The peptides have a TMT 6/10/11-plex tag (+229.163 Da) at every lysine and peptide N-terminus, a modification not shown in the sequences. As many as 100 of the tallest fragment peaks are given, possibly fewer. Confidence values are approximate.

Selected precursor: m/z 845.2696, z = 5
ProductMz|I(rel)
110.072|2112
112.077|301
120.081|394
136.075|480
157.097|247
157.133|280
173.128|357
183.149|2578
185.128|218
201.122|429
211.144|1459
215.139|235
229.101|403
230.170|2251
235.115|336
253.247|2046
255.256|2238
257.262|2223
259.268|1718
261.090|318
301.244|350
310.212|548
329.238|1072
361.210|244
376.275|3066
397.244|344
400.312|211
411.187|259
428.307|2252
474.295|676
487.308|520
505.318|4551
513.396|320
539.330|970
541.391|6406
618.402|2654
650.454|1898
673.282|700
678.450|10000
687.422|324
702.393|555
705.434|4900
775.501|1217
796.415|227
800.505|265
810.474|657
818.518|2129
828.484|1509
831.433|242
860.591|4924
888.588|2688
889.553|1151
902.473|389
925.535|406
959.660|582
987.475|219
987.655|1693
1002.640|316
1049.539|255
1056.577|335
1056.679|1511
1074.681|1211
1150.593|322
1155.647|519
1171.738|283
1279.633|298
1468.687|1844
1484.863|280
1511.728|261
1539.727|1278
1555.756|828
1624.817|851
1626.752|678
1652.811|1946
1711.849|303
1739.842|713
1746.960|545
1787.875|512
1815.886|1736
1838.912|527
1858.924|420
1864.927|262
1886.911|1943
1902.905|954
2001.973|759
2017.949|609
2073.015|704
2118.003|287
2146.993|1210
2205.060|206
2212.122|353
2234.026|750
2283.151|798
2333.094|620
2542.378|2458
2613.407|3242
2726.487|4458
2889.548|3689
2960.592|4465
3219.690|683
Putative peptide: VVLHPIVSPPSEFDHEKGDALYAMELALSLEK
Estimated probability: 0.99
Intensity explained: 69%
Bonds covered: 23 of 31
Observed mass: 4221.312 Da
What each peak is: 110.072 (Imm-H) | 120.081 (Imm-F) | 136.075 (Imm-Y) | 157.133 (internal-AL-CO) | 173.128 (internal-LS-CO) | 183.149 (internal-PI-CO) | 185.128 (internal-AL) | 201.122 (internal-LS) | 211.144 (internal-PI) | 230.170 (cleaved tag) | 261.090 (internal-ME) | 301.244 (a1) | 310.212 (internal-PIV) | 329.238 (b1) | 376.275 (y1) | 397.244 (internal-PIVS) | 400.312 (a2) | 411.187 (internal-PPSE) | 428.307 (b2) | 487.308 (y2-H2O) | 505.318 (y2) | 513.396 (a3) | 541.391 (b3) | 618.402 (y3) | 650.454 (a4) | 673.282 (internal-PPSEFD) | 678.450 (b4) | 687.422 (y4-H2O) | 705.434 (y4) | 775.501 (b5) | 800.505 (y5-H2O) | 818.518 (y5) | 860.591 (a6) | 888.588 (b6) | 889.553 (y6) | 959.660 (a7) | 987.655 (b7) | 1002.640 (y7) | 1056.679 (b8-H2O) | 1074.681 (b8) | 1171.738 (b9) | 1484.863 (b12) | 1746.960 (b14) | 2542.378 (b19) | 2613.407 (b20) | 2726.487 (b21) | 2889.548 (b22) | 2960.592 (b23)

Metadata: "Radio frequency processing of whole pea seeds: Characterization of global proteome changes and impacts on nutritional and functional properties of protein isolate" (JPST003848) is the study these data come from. The material is from Lathyrus oleraceus subsp. oleraceus. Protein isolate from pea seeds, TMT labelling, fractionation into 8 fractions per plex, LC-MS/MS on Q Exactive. Recorded for this sample: material: seed protein isolate. Proteins were proteolysed with trypsin. Spectrometer: Q Exactive.